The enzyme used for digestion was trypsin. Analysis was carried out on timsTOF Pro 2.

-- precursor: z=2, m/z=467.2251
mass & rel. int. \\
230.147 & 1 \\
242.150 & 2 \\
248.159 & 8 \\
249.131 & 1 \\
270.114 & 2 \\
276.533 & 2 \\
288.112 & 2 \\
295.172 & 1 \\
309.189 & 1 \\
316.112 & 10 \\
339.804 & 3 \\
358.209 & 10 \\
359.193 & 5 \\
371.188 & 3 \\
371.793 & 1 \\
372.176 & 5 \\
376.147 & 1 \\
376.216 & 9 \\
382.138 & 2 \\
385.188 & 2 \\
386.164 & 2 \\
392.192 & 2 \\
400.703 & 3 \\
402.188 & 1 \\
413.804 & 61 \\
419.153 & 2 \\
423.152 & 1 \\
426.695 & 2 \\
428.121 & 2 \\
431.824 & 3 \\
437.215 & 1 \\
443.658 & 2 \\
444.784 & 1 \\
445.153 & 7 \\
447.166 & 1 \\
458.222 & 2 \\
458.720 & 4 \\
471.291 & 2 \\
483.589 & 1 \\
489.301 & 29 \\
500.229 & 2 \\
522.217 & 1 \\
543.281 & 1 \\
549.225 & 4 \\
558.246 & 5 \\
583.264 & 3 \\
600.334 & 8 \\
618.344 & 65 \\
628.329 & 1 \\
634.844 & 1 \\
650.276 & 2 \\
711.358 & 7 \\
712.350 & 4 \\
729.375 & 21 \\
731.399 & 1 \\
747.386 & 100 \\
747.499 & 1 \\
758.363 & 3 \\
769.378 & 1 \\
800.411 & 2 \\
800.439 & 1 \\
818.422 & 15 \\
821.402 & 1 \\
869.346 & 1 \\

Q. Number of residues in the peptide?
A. Residue count: 8.

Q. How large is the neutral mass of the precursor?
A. 932.436 Da = 2 × (m/z − 1.00728).

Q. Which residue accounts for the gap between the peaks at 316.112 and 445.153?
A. Here the gap is 129.041, a match for glutamate (E) with its residue mass of 129.043.

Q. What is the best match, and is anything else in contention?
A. N(deam)AEELQTK (99%)

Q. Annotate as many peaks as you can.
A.
248.159	y2
376.216	y3
489.301	y4
618.344	y5
747.386	y6
818.422	y7
316.112	b3
445.153	b4
230.147	y2-H2O
358.209	y3-H2O
359.193	y3-NH3
471.291	y4-H2O
600.334	y5-H2O
729.375	y6-H2O
800.411	y7-H2O
458.222	precursor-H2O^2+
242.150	internal LQ
371.188	internal ELQ
372.176	internal EEL

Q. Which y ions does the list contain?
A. y2, y3, y4, y5, y6 and y7.